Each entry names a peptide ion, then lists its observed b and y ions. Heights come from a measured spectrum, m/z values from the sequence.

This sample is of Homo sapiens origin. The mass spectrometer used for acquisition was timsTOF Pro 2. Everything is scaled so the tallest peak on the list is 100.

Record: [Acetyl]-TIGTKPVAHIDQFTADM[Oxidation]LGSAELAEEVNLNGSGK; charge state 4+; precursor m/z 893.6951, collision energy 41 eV
348.188	49	y4
462.231	37	y5
523.759	79	y10(2+)
689.358	39	y7
759.376	44	y15(2+)
788.426	19	y8
869.444	86	b16(2+)
917.469	58	y9
942.962	100	b17(2+)
975.460	70	y19(2+)
999.504	47	b18(2+)
1028.014	61	b19(2+)
1046.511	13	y10
1107.049	61	b21(2+)
1117.548	72	y11
1171.570	47	b22(2+)
1230.632	42	y12
1263.631	49	b24(2+)
1392.673	49	b26(2+)
1442.208	6	b27(2+)

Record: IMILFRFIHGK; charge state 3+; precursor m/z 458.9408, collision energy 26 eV
204.134	38	y2
245.132	65	b2
341.193	57	y3
358.216	65	b3
565.845	100	y9(2+)
601.346	67	y5
631.366	69	y10(2+)
904.515	31	y7
921.538	42	b7
1017.599	25	y8

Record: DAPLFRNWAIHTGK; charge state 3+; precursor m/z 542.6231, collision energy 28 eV
305.182	52	y3
397.208	47	b4
442.241	31	y4
500.754	81	b8(2+)
536.272	34	b9(2+)
555.325	25	y5
615.331	41	y10(2+)
671.873	55	y11(2+)
720.399	100	y12(2+)